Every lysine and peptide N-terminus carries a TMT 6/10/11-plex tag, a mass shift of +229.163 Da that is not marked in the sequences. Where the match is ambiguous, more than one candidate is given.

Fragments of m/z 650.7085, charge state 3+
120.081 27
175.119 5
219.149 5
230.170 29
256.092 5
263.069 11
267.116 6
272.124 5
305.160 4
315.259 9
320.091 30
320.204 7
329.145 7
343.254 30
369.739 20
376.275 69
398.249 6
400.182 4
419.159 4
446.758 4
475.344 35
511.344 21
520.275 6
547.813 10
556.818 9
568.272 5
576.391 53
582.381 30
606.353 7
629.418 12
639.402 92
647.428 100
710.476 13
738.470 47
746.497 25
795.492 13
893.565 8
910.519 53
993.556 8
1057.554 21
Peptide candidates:
#1 LPAAGVGDM[Oxidation]FVATVK	confident, 99%
Mods: oxidation on M9 | Formula: C83[13C]8H150N18[15N]2O24S | Mass error: -1.3 ppm | Matched intensity: 88% | From protein: Large ribosomal subunit protein uL14 (RpL23, P48159) | Protein's organism: Drosophila melanogaster | Measured neutral mass: 1949.104 Da | Stretches of unproven order: P2-A3
Marked peaks:
mz,ion
120.08,F immonium
230.17,intact tag
263.07,internal-DM[Oxidation]
272.12,internal-VGD
315.26,a1
320.09,internal-GDM[Oxidation]
329.15,internal-GVGD
343.25,b1
376.28,y1
419.16,internal-VGDM[Oxidation]
475.34,y2
511.34,b3
576.39,y3
582.38,b4
629.42,y4-H2O
639.40,b5
647.43,y4
710.48,a6
738.47,b6
746.50,y5
795.49,b7
893.57,y6
910.52,b8
993.56,b9-CH4SO
1057.55,b9

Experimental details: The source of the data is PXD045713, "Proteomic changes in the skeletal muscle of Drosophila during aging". The sample is from Drosophila melanogaster. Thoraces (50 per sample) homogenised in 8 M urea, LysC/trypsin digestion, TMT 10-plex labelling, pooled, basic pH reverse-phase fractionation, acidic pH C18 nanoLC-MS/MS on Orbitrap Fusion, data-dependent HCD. Recorded for this sample: run type: fraction series; strain: w1118; material: thorax (skeletal muscle), male; mixed conditions: age 1 week and 8 weeks; fraction: 8. Proteolytic enzyme: trypsin. The mass spectrometer used was Orbitrap Fusion, with HCD as the fragmentation method.